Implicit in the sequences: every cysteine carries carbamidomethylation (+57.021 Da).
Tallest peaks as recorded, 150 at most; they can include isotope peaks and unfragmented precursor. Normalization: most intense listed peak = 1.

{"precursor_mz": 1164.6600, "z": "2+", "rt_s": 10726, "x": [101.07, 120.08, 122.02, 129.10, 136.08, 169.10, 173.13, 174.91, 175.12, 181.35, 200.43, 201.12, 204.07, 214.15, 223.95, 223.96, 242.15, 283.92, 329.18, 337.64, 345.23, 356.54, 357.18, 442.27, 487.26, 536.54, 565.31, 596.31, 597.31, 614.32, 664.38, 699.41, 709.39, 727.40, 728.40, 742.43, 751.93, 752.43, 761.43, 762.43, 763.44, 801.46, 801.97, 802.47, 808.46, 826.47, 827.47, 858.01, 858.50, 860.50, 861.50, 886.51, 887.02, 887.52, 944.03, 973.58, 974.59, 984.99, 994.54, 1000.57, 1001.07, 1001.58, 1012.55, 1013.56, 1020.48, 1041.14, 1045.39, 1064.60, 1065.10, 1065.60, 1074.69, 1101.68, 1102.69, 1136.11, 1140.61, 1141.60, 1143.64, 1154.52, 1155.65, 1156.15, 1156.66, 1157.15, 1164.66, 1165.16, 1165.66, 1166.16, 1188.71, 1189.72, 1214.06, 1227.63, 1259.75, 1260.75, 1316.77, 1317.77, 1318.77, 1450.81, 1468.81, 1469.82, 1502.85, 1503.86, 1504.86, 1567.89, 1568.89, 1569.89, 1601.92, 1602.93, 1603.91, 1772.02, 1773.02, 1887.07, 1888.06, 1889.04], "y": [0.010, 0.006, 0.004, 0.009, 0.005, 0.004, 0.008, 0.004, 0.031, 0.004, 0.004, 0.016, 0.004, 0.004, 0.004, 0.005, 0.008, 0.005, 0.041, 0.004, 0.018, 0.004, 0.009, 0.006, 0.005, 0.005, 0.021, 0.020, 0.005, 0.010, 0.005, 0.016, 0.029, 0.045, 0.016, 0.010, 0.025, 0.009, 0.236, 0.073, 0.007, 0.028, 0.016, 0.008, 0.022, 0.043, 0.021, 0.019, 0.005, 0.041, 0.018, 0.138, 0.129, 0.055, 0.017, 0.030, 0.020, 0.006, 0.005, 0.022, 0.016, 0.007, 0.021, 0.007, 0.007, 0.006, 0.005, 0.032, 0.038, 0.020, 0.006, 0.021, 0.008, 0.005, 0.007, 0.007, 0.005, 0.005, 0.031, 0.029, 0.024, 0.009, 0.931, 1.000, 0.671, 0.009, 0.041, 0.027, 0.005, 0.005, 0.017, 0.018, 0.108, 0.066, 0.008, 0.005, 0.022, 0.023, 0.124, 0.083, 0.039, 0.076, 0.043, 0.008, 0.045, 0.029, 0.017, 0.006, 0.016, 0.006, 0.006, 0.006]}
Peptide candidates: {"SIQLDGLVWGASKLVPVGYGIR": "near certain"}
PTMs: none | Elemental formula: C108H174N28O29 | Intensity explained: 96% | Bonds covered: 18 of 21 | Taxon: Homo sapiens | Residues whose order the peaks leave open: S1-I2, G18-Y19, G20-I21
Fragment ions:
Imm-Q	101.07
Imm-Y	136.08
a2	173.13
y1	175.12
b2	201.12
internal IQ-CO	214.15
internal IQ	242.15
b3	329.18
y3	345.23
internal QLD	357.18
b4	442.27
y5	565.31
b6-H2O	596.31
b6-H2O isotope	597.31
b6	614.32
y6	664.38
a7	699.41
b7-H2O	709.39
b7	727.40
b7 isotope	728.40
y14++	751.93
y14++ isotope	752.43
y7	761.43
y7 isotope	762.43
y7 2nd isotope	763.44
y15++	801.46
y15++ isotope	801.97
y15++ 2nd isotope	802.47
b8-H2O	808.46
b8	826.47
b8 isotope	827.47
y16++	858.01
y16++ isotope	858.50
y8	860.50
y8 isotope	861.50
y17++	886.51
y17++ isotope	887.02
y17++ 2nd isotope	887.52
y18++	944.03
y9	973.58
y9 isotope	974.59
b9-H2O	994.54
y19++	1000.57
y19++ isotope	1001.07
y19++ 2nd isotope	1001.58
b9	1012.55
b9 isotope	1013.56
y20++	1064.60
y20++ isotope	1065.10
y20++ 2nd isotope	1065.60
y10	1101.68
y10 isotope	1102.69
b11	1140.61
prec-H2O++	1155.65
prec-H2O++ isotope	1156.15
prec-H2O++ 2nd isotope	1156.66
prec++	1164.66
prec++ isotope	1165.16
prec++ 2nd isotope	1165.66
prec++ 3rd isotope	1166.16
y11	1188.71
y11 isotope	1189.72
b12	1227.63
y12	1259.75
y12 isotope	1260.75
y13	1316.77
y13 isotope	1317.77
y13 2nd isotope	1318.77
b14-H2O	1450.81
b14	1468.81
b14 isotope	1469.82
y14	1502.85
y14 isotope	1503.86
y14 2nd isotope	1504.86
b15	1567.89
b15 isotope	1568.89
b15 2nd isotope	1569.89
y15	1601.92
y15 isotope	1602.93
y17	1772.02

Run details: Species: Homo sapiens. Sample details: strain: K562; material: cytoplasmic fraction; extract: total protein; method: nanoLC-MS/MS Q Exactive Plus, data-dependent. Protease used: trypsin. Fragmentation was carried out by HCD.